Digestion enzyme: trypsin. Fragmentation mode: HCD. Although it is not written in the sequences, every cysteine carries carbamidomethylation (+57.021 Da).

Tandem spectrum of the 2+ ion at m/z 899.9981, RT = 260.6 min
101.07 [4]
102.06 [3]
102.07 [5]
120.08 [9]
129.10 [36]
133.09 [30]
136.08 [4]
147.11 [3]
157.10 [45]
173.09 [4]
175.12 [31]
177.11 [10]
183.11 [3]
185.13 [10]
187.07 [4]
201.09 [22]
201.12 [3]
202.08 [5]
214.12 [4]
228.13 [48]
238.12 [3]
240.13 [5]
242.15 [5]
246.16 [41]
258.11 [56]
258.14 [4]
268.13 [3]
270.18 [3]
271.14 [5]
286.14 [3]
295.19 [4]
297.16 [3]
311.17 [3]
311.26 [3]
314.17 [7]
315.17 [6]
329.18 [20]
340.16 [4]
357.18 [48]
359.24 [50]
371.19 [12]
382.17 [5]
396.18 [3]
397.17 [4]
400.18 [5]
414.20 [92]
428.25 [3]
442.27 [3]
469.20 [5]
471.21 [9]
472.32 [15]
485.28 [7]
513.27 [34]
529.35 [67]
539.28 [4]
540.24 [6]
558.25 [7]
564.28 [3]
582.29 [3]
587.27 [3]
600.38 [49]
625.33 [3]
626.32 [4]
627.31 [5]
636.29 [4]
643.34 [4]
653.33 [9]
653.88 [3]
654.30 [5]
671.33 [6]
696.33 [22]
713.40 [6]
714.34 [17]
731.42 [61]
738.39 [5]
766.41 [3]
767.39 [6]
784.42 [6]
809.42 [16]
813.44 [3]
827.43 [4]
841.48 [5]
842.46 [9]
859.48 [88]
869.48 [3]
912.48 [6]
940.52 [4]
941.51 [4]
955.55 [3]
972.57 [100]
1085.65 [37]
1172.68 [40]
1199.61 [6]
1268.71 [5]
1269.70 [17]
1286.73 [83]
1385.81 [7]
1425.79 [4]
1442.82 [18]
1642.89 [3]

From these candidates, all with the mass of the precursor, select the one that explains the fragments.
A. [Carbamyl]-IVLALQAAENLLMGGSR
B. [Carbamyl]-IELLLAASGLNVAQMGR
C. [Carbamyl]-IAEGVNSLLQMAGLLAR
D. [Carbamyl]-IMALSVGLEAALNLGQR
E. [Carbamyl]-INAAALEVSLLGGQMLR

C

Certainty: firm, 99%
Ions assigned: 175.12 y1; 246.16 y2; 359.24 y3; 472.32 y4; 529.35 y5; 600.38 y6; 731.42 y7; 859.48 y8; 972.57 y9; 1085.65 y10; 1172.68 y11; 1286.73 y12; 1385.81 y13; 1442.82 y14; 1642.89 y16; 157.10 b1; 228.13 b2; 357.18 b3; 414.20 b4; 513.27 b5; 627.31 b6; 714.34 b7; 827.43 b8; 940.52 b9; 1199.61 b11; 842.46 y8-NH3; 955.55 y9-NH3; 1268.71 y12-H2O; 1269.70 y12-NH3; 1425.79 y14-NH3; 713.40 y14-NH3++; 813.44 y16-NH3++; 396.18 b4-H2O; 696.33 b7-H2O; 809.42 b8-H2O; 129.10 a1; 329.18 a3; 485.28 a5; 173.09 internal-AE-CO; 183.11 internal-SL-H2O; 185.13 internal-LA; 187.07 internal-EG; 201.09 internal-AE; 201.12 internal-SL; 202.08 internal-NS; 214.12 internal-VN; 242.15 internal-LQ; 258.11 internal-AEG; 268.13 internal-EGV-H2O; 271.14 internal-GVN; 286.14 internal-EGV; 297.16 internal-NSL-H2O; 315.17 internal-NSL; 400.18 internal-EGVN; 101.07 Q immonium; 102.06 E immonium; 941.51 b9 iso1